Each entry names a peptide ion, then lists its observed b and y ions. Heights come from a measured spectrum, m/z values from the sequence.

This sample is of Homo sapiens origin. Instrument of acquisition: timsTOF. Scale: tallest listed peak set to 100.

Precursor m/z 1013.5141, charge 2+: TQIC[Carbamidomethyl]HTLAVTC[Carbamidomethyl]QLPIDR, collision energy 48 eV
343.198 75 b3
500.283 88 y4
640.287 100 b5
854.419 75 b7
901.456 54 y7
1002.504 37 y8
1024.524 27 b9
1101.572 59 y9
1172.609 55 y10

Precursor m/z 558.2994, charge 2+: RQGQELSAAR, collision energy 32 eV
317.193 37 y3
404.225 44 y4
470.247 25 b4
517.309 77 y5
599.290 64 b5
646.352 53 y6
712.374 100 b6
799.406 41 b7
831.432 57 y8
870.443 35 b8
941.480 56 b9
959.490 21 y9

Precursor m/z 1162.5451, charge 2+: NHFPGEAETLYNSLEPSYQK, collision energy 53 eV
252.109 80 b2
399.178 92 b3
438.235 100 y3
622.320 78 y5
682.294 62 b6

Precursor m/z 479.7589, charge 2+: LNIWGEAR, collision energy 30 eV
228.134 21 b2
341.218 8 b3
432.220 15 y4
527.298 14 b4
618.299 100 y5
731.383 64 y6
845.426 36 y7

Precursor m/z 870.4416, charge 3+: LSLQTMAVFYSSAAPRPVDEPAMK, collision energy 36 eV
442.266 65 b4
446.243 33 y4
543.314 22 b5
570.298 45 y10++
575.286 32 y5
605.816 44 y11++
674.354 37 b6
684.851 72 y13++
690.313 31 y6
728.367 47 y14++
745.391 10 b7
809.898 35 y15++
844.460 26 b8
883.433 44 y16++
910.972 100 b17++
932.967 28 y17++
960.506 25 b18++
968.485 28 y18++
1034.005 64 y19++
1084.529 56 y20++
1148.559 42 y21++

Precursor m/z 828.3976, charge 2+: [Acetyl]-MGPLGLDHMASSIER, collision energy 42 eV
498.238 82 b5
504.278 85 y4
611.322 92 b6
662.347 84 y6
726.349 32 b7
793.387 94 y7
863.408 53 b8
930.446 42 y8
994.448 59 b9
1045.473 27 y9
1158.557 100 y10
1215.579 51 y11
1352.634 72 b13